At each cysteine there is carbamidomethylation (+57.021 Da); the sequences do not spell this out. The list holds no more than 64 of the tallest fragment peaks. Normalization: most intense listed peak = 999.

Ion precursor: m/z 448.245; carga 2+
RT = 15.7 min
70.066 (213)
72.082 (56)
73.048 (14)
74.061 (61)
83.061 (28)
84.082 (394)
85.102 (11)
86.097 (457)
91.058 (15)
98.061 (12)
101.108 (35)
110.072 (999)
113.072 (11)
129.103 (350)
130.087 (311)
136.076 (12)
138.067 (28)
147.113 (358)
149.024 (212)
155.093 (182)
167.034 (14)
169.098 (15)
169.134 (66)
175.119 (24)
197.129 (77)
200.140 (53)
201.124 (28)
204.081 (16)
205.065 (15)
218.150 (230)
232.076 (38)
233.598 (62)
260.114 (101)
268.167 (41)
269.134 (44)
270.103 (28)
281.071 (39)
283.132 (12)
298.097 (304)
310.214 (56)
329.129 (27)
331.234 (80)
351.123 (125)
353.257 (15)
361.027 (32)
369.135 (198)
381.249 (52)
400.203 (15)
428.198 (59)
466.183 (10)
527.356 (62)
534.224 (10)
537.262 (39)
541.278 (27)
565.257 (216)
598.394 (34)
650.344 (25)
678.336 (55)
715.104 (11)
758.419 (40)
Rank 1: HCAPVLAK [0.99]
Molecular formula: C39H66N12O10S
Theoretical neutral mass: 894.4746 Da
Intensity explained: 85%
Bonds covered: 7 of 7
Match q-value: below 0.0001
Source protein: Transcription initiation factor TFIID subunit 6 (TAF6, P49848)
Location: 430-437
Species: Homo sapiens
Stretches of unproven order: none
Ions assigned: immonium P (70.066) | immonium V (72.082) | immonium K-NH3 (84.082) | immonium L/I (86.097) | immonium K (101.108) | immonium H (110.072) | y1-H2O+ (129.103) | y1-NH3+ (130.087) | y1+ (147.113) | internal-AP (169.098) | internal-PV-CO (169.134) | internal-PV (197.129) | y2-H2O+ (200.140) | y2-NH3+ (201.124) | internal-CA-CO (204.081) | y2+ (218.150) | internal-CA (232.076) | b4++ (233.598) | internal-APV (268.167) | a2+ (270.103) | b5++ (283.132) | b2+ (298.097) | internal-PVL (310.214) | internal-CAP (329.129) | y3+ (331.234) | b3-H2O+ (351.123) | b3+ (369.135) | internal-APVL (381.249) | internal-CAPV (428.198) | b4+ (466.183) | y5+ (527.356) | a5+ (537.262) | b5+ (565.257) | y6+ (598.394) | a6+ (650.344) | b6+ (678.336) | y7+ (758.419)

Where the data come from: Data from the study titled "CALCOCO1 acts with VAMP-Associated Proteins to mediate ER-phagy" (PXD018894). Organism(s): Homo sapiens. Sample details: strain: Flp-In T-REx HEK293; material: cell lysate; genotype: stable expression of EGFP-CALCOCO1; treatment: bait: EGFP-CALCOCO1; extract: GFP immunoprecipitate. Protein digestion was performed with trypsin. The mass spectrometer used was Q Exactive, with HCD as the fragmentation method.